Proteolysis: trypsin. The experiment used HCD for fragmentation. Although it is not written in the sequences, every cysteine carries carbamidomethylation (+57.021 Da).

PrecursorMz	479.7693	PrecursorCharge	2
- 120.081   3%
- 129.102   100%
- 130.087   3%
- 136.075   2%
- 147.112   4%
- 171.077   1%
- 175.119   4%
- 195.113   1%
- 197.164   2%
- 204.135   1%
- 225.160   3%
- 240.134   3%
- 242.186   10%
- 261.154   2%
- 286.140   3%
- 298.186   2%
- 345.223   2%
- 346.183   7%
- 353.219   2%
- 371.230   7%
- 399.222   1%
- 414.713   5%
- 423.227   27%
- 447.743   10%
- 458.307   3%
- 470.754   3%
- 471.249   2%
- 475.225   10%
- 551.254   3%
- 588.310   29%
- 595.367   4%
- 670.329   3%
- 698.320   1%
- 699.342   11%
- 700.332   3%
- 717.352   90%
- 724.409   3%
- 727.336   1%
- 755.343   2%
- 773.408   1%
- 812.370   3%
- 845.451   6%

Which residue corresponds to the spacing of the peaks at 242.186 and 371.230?
The step is 129.044; glutamate (E) has residue mass 129.043 and matches it.

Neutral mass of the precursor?
Using (m/z − 1.00728) × 2, the mass is 957.524 Da.

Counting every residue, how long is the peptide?
Residues: 8.

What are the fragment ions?
175.119: y1 +R
346.183: y3 +NG
475.225: y4 +E
588.310: y5 +L
717.352: y6 +E
845.451: y7 +K
423.227: y7++
242.186: b2 +LK
371.230: b3 +E
699.342: y6-H2O
700.332: y6-NH3
414.713: y7-NH3++
225.160: b2-NH3
353.219: b3-H2O

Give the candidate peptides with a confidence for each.
1. LKELENGR [0.99]

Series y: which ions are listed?
y1, y3, y4, y5, y6 and y7.

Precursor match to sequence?
Error in ppm: -0.3 (calculated m/z 479.7694).

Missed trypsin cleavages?
Missed sites: 1, after K2.